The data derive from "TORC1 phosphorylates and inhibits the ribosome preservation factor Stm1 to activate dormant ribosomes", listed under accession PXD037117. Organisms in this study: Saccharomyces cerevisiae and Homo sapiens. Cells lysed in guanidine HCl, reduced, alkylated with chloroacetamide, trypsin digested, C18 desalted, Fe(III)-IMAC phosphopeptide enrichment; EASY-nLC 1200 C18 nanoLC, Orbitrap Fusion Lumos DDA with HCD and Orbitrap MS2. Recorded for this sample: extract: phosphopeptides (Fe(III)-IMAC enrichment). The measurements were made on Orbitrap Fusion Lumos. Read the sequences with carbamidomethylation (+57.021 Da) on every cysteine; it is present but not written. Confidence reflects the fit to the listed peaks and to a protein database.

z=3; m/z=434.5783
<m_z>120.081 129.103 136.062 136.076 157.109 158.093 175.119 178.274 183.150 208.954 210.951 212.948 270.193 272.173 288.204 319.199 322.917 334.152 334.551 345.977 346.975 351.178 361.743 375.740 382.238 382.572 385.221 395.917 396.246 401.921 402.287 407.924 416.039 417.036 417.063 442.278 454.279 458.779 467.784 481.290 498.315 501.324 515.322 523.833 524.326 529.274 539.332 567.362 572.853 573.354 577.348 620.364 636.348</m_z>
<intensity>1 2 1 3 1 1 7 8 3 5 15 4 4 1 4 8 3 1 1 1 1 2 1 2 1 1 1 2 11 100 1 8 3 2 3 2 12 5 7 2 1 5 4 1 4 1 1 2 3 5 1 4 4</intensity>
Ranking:
- RLPNRIPS[+79.9663]LR: high, 99%
Modified residues: phosphorylation on S8
Formula: C53H97N20O16P
Monoisotopic mass: 1300.7129 Da
Precursor error: +0.1 ppm
Backbone bonds with an ion: 6 of 9
Precursor neutral mass: 1300.713 Da
Order not shown by the fragments: R1-L2, P3-N4, P7-S8
Labelled peaks:
175.119: y1
288.204: y2
270.193: b2
481.290: b4
319.199: b5++
375.740: b6++
157.109: y1-H2O
158.093: y1-NH3
454.279: y4-H3PO4
567.362: y5-H3PO4
467.784: y8-H3PO4++
524.326: y9-H3PO4++
620.364: b5-NH3
458.779: b8-H3PO4++
515.322: b9-H3PO4++
401.921: precursor-H3PO4+++